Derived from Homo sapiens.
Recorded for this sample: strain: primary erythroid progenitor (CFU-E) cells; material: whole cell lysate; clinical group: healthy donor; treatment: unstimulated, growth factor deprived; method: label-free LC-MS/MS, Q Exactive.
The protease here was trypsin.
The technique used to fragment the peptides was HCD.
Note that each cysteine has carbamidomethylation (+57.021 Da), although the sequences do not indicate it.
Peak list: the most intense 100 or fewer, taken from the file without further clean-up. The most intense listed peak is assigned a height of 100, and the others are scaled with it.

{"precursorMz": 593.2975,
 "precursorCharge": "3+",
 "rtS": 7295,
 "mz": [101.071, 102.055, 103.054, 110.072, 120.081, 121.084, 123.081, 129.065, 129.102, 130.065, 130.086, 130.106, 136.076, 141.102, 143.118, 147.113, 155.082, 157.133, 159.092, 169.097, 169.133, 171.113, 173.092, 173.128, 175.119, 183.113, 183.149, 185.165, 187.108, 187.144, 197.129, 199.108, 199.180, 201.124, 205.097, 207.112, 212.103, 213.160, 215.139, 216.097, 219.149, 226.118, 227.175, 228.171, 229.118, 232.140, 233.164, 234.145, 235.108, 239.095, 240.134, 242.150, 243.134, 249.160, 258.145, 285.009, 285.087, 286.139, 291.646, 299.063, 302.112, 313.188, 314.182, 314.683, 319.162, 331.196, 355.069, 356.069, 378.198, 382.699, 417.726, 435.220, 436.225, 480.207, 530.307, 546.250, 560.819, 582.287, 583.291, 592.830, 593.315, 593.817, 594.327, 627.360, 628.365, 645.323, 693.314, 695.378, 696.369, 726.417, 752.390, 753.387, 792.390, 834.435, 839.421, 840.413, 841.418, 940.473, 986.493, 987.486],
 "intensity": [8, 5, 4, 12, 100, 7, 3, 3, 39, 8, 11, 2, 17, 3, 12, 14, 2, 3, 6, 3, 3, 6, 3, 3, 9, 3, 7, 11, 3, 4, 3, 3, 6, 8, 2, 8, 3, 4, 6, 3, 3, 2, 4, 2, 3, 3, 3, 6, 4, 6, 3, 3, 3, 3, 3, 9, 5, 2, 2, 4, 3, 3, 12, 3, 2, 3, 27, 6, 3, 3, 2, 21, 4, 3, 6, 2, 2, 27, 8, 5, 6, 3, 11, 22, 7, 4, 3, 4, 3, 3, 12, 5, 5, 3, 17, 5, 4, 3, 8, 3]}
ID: VKNSQ(+0.98)SFFSGLFGGSSK - 50%; VKN(+0.98)SQSFFSGLFGGSSK - 50%
Too few site-determining ions to place the modification firmly.
Organism: Homo sapiens
Measured neutral mass: 1776.871 Da
Peak labels for the first candidate:
* 147.113 = y1
* 234.145 = y2
* 378.198 = y4
* 435.220 = y5
* 582.287 = y6
* 291.646 = y6 2+
* 695.378 = y7
* 752.390 = y8
* 839.421 = y9
* 986.493 = y10
* 228.171 = b2
* 645.323 = b6
* 792.390 = b7
* 129.102 = y1-H2O
* 130.086 = y1-NH3
* 240.134 = SGL-H2O internal
* 258.145 = SGL internal
* 120.081 = F immonium
* 121.084 = F immonium isotope
* 130.106 = y1-H2O isotope
* 436.225 = y5 isotope
* 583.291 = y6 isotope
* 753.387 = y8 isotope